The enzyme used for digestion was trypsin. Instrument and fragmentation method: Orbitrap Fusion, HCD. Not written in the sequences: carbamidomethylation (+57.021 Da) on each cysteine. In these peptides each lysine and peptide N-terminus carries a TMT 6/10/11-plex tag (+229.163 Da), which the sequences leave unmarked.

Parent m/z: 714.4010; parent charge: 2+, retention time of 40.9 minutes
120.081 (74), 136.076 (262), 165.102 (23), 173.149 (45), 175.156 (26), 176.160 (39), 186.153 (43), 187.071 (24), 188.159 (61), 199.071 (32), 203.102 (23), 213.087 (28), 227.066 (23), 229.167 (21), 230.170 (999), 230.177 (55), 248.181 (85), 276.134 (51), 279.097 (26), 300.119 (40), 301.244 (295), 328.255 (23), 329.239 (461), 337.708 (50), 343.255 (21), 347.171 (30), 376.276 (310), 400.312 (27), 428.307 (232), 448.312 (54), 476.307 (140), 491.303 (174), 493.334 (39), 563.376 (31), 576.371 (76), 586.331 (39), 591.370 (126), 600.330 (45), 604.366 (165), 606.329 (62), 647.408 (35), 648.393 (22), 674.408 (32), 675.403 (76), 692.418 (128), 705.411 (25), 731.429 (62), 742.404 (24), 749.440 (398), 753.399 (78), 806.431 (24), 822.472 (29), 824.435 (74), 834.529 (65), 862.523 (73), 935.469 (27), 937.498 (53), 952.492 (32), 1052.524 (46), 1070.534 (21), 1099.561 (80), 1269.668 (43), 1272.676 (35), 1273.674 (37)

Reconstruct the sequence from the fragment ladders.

Converting the precursor at m/z 714.4010 (2+) to neutral mass gives 1426.787 Da.

Reading the y ions from the C-terminus, with water plus a proton (19.018) as the start:
y1 376.276: +357.258 = K(+229.16)
y2 491.303: +115.027 = D
y3 606.329: +115.026 = D
y4 753.399: +147.070 = F
y5 824.435: +71.036 = A
y6 952.492: +128.057 = Q
y7 1099.561: +147.069 = F
From the last y ion to the whole peptide (MH+): 328.23 = V with the terminal +229.16

b series, reading in from the N-terminus, initial value a proton (1.007):
b1 329.239: +328.232 = V with the terminal +229.16
b2 476.307: +147.068 = F
b3 604.366: +128.059 = Q
b4 675.403: +71.037 = A
b5 822.472: +147.069 = F
b6 937.498: +115.026 = D
b7 1052.524: +115.026 = D
From the last b ion to the whole peptide (MH+ - H2O): 357.26 = K(+229.16)

The matching sequence is VFQAFDDK, which has a calculated mass of 1426.786 Da.

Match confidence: very high, 99%
Peak assignments:
mz,ion
230.170,whole tag
329.239,b1
376.276,y1
301.244,a1
491.303,y2
604.366,b3
476.307,b2
1099.561,y7
753.399,y4
576.371,a3
675.403,b4
120.081,immonium F
824.435,y5
606.329,y3
448.312,a2
937.498,b6
1052.524,b7
647.408,a4
952.492,y6
347.171,FQA internal
822.472,b5
935.469,y6-NH3
806.431,y5-H2O